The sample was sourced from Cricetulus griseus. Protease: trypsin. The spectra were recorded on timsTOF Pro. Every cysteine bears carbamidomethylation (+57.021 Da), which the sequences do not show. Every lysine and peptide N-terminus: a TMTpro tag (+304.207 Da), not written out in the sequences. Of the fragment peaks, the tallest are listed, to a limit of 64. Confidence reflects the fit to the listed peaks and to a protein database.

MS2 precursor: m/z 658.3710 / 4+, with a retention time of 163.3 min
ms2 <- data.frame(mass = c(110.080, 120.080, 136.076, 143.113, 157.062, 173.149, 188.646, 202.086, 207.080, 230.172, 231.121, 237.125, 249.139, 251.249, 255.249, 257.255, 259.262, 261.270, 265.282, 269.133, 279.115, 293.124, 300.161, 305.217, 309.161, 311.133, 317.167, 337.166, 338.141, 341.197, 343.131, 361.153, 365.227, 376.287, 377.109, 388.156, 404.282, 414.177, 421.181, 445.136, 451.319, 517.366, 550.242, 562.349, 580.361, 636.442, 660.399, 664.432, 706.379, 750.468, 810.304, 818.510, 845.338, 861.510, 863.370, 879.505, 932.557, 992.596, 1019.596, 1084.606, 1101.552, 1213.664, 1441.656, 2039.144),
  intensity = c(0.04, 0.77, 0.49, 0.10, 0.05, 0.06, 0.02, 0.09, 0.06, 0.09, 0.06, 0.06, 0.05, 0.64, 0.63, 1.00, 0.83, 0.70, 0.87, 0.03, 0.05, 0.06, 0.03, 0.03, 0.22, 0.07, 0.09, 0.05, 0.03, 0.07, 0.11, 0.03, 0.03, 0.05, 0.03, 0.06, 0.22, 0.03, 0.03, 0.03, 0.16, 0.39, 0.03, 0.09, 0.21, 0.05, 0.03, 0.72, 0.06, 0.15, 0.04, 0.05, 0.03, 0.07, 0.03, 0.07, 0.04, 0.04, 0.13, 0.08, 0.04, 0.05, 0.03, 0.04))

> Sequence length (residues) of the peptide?
It contains 18 residues.

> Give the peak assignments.
451.319: y1 +K, 580.361: y2 +E, 750.468: y4 +GL, 879.505: y5 +E, 992.596: y6 +L, 404.282: b1 +V, 517.366: b2 +L, 664.432: b3 +F, 818.510: b5 +PG, 932.557: b6 +N, 1019.596: b7 +S, 562.349: y2-H2O, 861.510: y5-H2O, 376.287: a1, 636.442: a3, 120.080: imm(F), 136.076: imm(Y)

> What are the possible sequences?
#1 VLFPGNSTQYNILEGLEK 99%

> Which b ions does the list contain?
b1, b2, b3, b5, b6 and b7.